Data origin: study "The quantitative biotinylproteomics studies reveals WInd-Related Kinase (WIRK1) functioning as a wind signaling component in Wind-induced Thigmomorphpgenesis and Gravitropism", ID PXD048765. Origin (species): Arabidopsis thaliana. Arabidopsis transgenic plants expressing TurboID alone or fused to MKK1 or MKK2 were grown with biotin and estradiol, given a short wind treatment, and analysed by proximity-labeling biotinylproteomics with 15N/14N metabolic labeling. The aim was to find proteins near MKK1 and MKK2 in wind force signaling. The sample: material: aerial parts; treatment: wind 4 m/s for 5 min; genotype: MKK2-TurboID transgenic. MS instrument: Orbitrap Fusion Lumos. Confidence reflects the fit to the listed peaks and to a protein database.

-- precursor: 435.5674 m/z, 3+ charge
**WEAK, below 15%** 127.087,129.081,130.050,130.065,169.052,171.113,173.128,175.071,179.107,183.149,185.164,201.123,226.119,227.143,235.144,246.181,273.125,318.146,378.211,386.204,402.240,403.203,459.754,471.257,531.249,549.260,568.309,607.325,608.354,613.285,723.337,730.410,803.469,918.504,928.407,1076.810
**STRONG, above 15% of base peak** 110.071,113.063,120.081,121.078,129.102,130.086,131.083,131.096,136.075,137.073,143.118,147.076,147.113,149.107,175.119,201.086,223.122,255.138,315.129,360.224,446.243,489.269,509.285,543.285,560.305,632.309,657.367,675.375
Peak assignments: 560.31 (y5) | 129.10 (y1-18) | 632.31 (b6) | 489.27 (y4) | 147.11 (y1) | 315.13 (internal-AEN) | 130.09 (y1-17) | 446.24 (b4) | 360.22 (y3) | 730.41 (y7) | 246.18 (y2) | 318.15 (internal-M[Oxidation]GI) | 471.26 (y4-18) | 568.31 (b6-64)
Candidates, best first:
#1 KM[Oxidation]GIEGIAENVK 0.99
PTMs: oxidation on M2 | Formula: C55H97N15O19S | Share of listed intensity explained: 32% | Protein's organism: Arabidopsis thaliana | Measured neutral mass: 1303.680 Da